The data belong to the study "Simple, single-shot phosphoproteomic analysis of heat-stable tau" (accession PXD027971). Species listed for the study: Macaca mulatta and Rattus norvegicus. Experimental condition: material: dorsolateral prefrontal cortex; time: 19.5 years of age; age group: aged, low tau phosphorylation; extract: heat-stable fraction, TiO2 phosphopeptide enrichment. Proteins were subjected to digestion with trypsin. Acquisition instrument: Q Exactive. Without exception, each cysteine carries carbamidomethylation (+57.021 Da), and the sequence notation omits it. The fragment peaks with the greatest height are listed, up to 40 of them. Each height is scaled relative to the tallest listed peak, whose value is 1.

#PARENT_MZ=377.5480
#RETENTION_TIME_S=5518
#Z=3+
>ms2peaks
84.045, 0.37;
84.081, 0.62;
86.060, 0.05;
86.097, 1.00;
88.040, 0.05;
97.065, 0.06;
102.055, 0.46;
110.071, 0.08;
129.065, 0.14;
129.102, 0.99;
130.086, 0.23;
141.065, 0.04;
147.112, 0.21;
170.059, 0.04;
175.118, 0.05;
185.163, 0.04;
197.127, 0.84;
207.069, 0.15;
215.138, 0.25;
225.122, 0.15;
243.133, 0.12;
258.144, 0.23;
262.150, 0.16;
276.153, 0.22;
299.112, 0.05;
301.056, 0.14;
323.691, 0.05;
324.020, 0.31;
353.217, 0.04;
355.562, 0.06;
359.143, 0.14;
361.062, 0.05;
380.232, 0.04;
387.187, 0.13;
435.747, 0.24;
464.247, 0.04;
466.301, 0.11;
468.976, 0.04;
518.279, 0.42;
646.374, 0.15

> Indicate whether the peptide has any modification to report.
None to report.

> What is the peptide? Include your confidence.
  ELELKLEEK: 0.99

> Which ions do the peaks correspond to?
mz,ion
84.045,Imm-E-H2O
84.081,Imm-K-NH3
86.097,Imm-L/I
102.055,a1
129.102,y1-H2O
130.086,y1-NH3
147.112,y1
215.138,a2
225.122,b2-H2O
243.133,b2
258.144,y2-H2O
276.153,y2
323.691,y5++
380.232,y6++
387.187,y3-H2O
435.747,y7-H2O++
518.279,y4
646.374,y5

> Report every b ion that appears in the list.
b2.

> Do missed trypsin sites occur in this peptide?
1, after K5.

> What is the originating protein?
Microtubule-associated protein (MAP2, F6Y384, Macaca mulatta), residues 439 to 447; it is shared, with other genes numbering 1.

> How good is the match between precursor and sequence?
The m/z should be 377.5483 in theory, so the error is -0.8 ppm.